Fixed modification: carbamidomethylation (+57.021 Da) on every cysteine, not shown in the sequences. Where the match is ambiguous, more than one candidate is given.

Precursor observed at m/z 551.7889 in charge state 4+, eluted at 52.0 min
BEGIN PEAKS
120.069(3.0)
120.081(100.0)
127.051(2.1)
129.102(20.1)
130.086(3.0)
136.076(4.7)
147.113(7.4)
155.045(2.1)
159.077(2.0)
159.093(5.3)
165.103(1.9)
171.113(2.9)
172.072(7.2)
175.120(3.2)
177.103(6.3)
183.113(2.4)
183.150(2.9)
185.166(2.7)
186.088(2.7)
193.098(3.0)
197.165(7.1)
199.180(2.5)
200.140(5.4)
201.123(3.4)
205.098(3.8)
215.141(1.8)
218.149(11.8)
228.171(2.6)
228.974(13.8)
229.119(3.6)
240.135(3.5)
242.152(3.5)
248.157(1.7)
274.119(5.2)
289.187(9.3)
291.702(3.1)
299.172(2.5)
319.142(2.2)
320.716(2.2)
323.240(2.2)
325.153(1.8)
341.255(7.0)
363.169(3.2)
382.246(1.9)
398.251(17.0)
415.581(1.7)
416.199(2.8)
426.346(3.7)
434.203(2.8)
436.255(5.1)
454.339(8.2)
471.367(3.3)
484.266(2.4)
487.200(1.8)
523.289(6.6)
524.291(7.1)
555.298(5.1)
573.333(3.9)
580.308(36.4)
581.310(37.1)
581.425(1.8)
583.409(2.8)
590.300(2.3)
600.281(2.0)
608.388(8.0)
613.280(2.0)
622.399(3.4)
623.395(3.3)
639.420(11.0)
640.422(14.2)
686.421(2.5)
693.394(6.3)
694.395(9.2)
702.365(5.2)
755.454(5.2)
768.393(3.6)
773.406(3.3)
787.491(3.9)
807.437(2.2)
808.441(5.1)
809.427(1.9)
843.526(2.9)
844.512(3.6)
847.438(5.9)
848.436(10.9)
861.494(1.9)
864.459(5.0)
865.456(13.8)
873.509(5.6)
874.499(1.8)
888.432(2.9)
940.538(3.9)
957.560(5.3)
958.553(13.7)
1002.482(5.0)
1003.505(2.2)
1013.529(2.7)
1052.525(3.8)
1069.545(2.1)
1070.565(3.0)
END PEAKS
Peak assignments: 175.12 y1 +R; 484.27 y4 +TAH; 555.30 y5 +A; 702.37 y6 +F; 773.41 y7 +A; 888.43 y8 +D; 1002.48 y9 +N; 398.25 b3 +RLQ; 248.16 b4^2 +P; 608.39 b5 +L; 755.45 b6 +F; 940.54 b8 +QG; 434.20 int. GYVN; 120.08 imm. F; 136.08 imm. Y
ID: RLQPLFQGYVNDAFATAHR (confidence 0.99)
PTMs: none
Formula: C100H150N30O27
Mass error: -1.0 ppm
Bond coverage: 12 of 18
Order taken from the database: R1-Q3, Q7-G8, Y9-V10, T16-H18

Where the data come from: Experimental condition: organism: Metallosphaera javensis; material: whole cells; treatment: none (host monoculture). The protease used was trypsin. The fragmentation method was HCD, and the measurements were made on Orbitrap Exploris 480.